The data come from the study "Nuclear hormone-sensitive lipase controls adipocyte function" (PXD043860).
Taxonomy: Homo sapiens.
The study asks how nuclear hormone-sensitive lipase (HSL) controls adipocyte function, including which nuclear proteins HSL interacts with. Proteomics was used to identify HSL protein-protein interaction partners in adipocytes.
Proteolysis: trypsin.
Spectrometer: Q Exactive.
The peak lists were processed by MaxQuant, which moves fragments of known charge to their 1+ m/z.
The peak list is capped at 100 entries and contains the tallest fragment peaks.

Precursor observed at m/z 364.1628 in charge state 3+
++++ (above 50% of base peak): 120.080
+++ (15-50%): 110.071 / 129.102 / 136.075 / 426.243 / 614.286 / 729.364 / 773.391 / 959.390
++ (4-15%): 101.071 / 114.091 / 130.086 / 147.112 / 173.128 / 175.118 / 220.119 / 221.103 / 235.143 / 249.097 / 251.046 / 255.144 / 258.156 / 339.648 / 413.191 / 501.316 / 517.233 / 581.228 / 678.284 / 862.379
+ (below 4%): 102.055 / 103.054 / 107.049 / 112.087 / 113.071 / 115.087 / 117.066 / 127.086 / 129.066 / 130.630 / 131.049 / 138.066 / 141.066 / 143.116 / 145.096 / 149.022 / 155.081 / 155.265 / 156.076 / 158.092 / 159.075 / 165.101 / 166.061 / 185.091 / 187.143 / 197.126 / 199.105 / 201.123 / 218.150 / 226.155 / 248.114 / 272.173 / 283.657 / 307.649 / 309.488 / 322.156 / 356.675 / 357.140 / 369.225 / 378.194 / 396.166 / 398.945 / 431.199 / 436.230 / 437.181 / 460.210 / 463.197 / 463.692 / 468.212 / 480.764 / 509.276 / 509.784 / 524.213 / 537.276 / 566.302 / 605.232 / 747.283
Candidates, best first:
1. FQHPGSDM[Oxidation]R - 0.99
Molecular formula: C45H67N15O15S | Matched intensity: 43% | Bond coverage: 6 of 8 | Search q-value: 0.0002 | Order not fixed by the main ion series: F1-H3
Explained peaks: 175.118 (y1); 322.156 (y2); 437.181 (y3); 524.213 (y4); 581.228 (y5); 678.284 (y6); 339.648 (y6 2+); 413.191 (b3); 158.092 (y1-NH3); 258.156 (y2-CH4SO); 517.233 (y5-CH4SO); 614.286 (y6-CH4SO); 307.649 (y6-CH4SO 2+); 463.197 (y8-H2O 2+); 463.692 (y8-NH3 2+); 396.166 (b3-NH3); 357.140 (int PGSD); 101.071 (Q immonium); 110.071 (H immonium); 112.087 (R-NH3 immonium); 120.080 (F immonium)